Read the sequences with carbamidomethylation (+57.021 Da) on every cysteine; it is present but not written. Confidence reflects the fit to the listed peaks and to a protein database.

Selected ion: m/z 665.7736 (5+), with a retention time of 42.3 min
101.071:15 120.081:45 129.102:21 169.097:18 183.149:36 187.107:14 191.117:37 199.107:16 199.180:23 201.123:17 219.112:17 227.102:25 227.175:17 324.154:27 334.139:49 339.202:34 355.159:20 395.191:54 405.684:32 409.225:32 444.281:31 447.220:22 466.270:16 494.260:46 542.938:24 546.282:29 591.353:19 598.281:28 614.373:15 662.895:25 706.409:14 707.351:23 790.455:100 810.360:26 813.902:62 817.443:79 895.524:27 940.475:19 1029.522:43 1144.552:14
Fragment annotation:
y11++ 614.373
y12++ 662.895
y13++ 706.409
y15++ 790.455
y17++ 895.524
b2 227.175
a2 199.180
Q immonium 101.071
Best hit: ILEGPQQSLSGSPLQPIPASPPPQIPPGLRPR
Reliability: low, 60%
Also possible: nothing close
Precursor neutral mass: 3323.832 Da

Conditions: The sample derives from Homo sapiens. The sample: run type: fraction series; strain: HCCLM3; material: cells; health: hepatocellular carcinoma; method: Q Exactive, data-dependent LC-MS/MS. Fragmentation: HCD.